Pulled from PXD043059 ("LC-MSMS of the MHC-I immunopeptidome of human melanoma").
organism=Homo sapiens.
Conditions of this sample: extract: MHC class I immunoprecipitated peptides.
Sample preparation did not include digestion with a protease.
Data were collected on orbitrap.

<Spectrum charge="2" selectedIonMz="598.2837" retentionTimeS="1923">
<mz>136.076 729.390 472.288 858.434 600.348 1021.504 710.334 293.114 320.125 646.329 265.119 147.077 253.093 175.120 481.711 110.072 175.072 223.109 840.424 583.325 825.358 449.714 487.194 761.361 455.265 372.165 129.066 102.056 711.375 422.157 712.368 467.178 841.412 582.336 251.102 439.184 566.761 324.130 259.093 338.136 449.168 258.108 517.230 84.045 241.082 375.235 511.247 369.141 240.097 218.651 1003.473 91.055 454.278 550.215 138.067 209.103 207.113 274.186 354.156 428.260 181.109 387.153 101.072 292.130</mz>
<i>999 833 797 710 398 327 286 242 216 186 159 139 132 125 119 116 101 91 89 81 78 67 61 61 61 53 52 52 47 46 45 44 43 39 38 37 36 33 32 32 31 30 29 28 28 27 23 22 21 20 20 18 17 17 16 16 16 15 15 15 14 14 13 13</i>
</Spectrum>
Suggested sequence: SSYEEQPTVR (confident)
PTMs: none; Formula: C50H78N14O20; Precursor mass error: +1.0 ppm; Bonds covered: 8 of 9; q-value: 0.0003; Protein: Transmembrane protein 231 (TMEM231, Q9H6L2); Protein positions: 53-62; Species: Homo sapiens; Order not fixed by the main ion series: none
Fragment matches:
175.120	y1
274.186	y2
375.235	y3
472.288	y4
600.348	y5
729.390	y6
858.434	y7
1021.504	y8
511.247	y8++
175.072	b2
338.136	b3
467.178	b4
454.278	y4-H2O
455.265	y4-NH3
582.336	y5-H2O
583.325	y5-NH3
711.375	y6-H2O
712.368	y6-NH3
840.424	y7-H2O
841.412	y7-NH3
320.125	b3-H2O
449.168	b4-H2O
147.077	a2
439.184	a4
223.109	int SY-CO
240.097	int EQ-H2O
241.082	int EE-H2O
251.102	int SY
258.108	int EQ
259.093	int EE
265.119	int YE-CO
293.114	int YE
369.141	int EEQ-H2O
387.153	int EEQ
422.157	int YEE
550.215	int YEEQ
84.045	Imm-E-H2O
101.072	Imm-Q
102.056	Imm-E
136.076	Imm-Y
Probable second peptide in the scan: YAHDPSGM(+15.99)FR (2+, m/z 598.76): b3 372.165, b4 487.194, y6 710.334, y7 825.358